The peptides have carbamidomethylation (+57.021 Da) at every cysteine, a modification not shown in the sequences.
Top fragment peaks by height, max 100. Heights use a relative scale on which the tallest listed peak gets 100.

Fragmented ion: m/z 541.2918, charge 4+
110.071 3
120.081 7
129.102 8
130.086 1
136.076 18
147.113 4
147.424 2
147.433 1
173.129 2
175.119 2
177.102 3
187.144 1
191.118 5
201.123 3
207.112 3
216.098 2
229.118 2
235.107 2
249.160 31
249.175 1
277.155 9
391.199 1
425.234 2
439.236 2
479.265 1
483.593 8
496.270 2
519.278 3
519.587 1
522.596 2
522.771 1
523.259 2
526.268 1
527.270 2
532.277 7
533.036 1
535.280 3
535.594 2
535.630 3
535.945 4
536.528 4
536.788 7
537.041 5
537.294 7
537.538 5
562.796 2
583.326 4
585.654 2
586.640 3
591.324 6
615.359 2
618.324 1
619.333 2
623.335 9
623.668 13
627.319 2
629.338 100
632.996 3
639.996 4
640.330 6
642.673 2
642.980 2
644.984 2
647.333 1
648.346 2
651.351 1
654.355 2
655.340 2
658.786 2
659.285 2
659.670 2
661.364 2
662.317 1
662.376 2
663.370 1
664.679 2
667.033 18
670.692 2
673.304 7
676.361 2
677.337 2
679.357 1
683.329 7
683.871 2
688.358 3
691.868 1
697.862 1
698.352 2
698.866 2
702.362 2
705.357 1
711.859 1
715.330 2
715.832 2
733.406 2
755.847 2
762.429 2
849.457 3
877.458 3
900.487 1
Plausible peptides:
1. YINSQLRSITHSFAGRPSK, fairly confident, 90%
Precursor error: -0.5 ppm; Share of listed intensity explained: 57%; Bond coverage: 7 of 18; Order not shown by the fragments: S4-H11, A14-S18
Fragment ions: y1 (147.113); y6 (615.359); y7 (762.429); y8 (849.457); y8^2 (425.234); y16^3 (591.324); y17^3 (629.338); y18^3 (667.033); b2 (277.155); b3 (391.199); y1-18 (129.102); y1-17 (130.086); y10-18^2 (535.280); b11-18^2 (648.346); b12-18^2 (691.868); a2 (249.160); precursor-18^4 (536.788); precursor-17^4 (537.041); int. SI-28 (173.129); int. SI (201.123); int. SF-28 (207.112); int. SQ (216.098); int. SF (235.107); imm(H) (110.071); imm(F) (120.081); imm(Y) (136.076); precursor-17^4+i (537.294)

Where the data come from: Conditions of this sample: run type: standard. Ions fragmented via HCD. The sample consists of synthetic peptides.